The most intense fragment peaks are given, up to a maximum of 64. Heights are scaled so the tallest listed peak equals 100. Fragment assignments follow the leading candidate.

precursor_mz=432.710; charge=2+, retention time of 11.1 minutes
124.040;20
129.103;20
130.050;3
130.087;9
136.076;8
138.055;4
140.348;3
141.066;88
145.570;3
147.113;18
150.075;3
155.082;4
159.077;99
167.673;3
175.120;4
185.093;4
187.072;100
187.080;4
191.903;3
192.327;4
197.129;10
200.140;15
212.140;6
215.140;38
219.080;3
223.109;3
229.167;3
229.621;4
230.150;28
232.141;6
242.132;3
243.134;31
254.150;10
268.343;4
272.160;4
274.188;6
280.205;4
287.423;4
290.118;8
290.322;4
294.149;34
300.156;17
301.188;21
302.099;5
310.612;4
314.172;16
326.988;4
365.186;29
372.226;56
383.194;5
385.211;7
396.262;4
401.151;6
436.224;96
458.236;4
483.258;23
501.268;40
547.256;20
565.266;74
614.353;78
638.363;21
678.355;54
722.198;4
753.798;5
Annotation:
- 129.103: y_1-H2O
- 130.087: y_1-NH3
- 147.113: y_1
- 159.077: a_2
- 187.072: b_2
- 215.140: EL-CO internal
- 219.080: AM(+15.99) internal
- 230.150: y_2-CH4SO
- 243.134: EL internal
- 272.160: a_3
- 290.118: AAM(+15.99) internal
- 294.149: y_2
- 300.156: b_3
- 301.188: y_3-CH4SO
- 314.172: LEA internal
- 365.186: y_3
- 372.226: y_4-CH4SO
- 385.211: LEAA internal
- 436.224: y_4
- 501.268: y_5-CH4SO
- 547.256: y_5-H2O
- 565.266: y_5
- 614.353: y_6-CH4SO
- 678.355: y_6
Interpretation: GELEAAM(+15.99)K
Confidence: 0.99
Modified residues: oxidation on M7 | Share of listed intensity explained: 73% | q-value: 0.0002 | Taxon: Candidatus Thiodictyon

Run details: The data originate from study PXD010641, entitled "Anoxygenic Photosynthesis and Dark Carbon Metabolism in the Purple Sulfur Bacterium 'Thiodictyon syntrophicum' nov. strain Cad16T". The sample originates from Candidatus Thiodictyon syntrophicum str. Cad16. The sample: strain: Cad16T; genome: GCA_002813775.1; material: cells from in situ dialysis bag culture; medium: autotrophic Pfennig's medium II; setting: Lake Cadagno chemocline, in situ. Protease: trypsin. Spectra from Q Exactive, fragmentation method HCD.